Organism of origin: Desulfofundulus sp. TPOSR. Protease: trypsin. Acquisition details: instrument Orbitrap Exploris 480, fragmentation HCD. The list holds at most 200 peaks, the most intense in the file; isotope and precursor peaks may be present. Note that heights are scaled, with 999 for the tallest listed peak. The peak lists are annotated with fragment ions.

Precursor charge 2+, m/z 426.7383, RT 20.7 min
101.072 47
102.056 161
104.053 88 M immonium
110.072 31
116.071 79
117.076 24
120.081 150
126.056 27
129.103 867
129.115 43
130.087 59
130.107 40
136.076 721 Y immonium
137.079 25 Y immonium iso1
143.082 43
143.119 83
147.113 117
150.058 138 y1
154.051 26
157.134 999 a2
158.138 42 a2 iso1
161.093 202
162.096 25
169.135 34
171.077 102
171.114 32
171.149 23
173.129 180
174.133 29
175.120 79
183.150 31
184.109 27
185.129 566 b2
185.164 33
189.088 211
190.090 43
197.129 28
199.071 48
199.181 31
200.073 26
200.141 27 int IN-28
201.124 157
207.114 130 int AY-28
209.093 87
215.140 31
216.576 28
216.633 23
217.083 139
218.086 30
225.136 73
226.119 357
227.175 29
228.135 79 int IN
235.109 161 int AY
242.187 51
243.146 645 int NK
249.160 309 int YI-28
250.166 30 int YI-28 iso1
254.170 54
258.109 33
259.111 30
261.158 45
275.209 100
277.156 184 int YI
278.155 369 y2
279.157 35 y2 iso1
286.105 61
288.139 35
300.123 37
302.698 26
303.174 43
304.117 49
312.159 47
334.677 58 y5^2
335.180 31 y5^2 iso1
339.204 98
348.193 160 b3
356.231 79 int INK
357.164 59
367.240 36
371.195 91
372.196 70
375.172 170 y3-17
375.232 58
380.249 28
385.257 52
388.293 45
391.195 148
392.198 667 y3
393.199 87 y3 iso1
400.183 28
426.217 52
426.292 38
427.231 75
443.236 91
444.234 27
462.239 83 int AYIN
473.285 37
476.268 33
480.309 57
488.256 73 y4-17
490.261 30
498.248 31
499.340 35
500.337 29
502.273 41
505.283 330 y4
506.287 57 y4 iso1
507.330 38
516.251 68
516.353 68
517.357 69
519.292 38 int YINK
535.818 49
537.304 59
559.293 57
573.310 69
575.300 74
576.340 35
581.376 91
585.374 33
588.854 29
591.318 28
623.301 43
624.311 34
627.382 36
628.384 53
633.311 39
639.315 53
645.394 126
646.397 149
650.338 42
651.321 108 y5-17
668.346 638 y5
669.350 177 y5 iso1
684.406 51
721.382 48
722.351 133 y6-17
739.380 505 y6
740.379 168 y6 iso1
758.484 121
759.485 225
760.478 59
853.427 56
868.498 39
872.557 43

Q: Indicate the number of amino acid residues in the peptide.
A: It contains 7 residues.

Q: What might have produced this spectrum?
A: IAYINKM
Assignment confidence: 99%

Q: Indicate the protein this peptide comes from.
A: Elongation factor G (fusA, A0A6N7ILT3, Desulfofundulus thermobenzoicus), residues 131 to 137 (shared; other genes: 1).

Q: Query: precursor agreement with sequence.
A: Using the theoretical m/z of 426.7360, one obtains an error of +5.3 ppm.